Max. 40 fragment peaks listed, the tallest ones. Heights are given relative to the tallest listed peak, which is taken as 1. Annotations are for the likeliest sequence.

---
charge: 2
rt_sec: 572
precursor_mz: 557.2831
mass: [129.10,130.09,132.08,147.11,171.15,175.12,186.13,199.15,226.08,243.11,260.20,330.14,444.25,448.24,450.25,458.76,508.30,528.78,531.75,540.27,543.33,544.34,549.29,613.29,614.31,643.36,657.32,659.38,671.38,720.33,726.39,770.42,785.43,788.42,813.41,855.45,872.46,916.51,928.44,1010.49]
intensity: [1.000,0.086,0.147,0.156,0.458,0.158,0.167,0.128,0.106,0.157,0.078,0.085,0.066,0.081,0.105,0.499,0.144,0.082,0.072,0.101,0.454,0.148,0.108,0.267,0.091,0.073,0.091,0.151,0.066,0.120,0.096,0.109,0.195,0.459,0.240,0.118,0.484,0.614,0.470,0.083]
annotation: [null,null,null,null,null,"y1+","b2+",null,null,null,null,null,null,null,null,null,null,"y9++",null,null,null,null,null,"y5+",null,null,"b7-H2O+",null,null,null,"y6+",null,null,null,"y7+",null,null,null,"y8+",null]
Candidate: GKDSLSSTYR
Certainty: confident
Alternatives: none
Monoisotopic mass: 1112.5462 Da; Observed mass: 1112.552 Da; Termini: one end was not made by the enzyme; Order not shown by the fragments: S6-Y9

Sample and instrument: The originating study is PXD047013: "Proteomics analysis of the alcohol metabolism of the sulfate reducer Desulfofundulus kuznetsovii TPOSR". This sample is of Desulfofundulus sp. TPOSR origin. Proteolysis was carried out with trypsin. Acquired on Orbitrap Exploris 480 with HCD.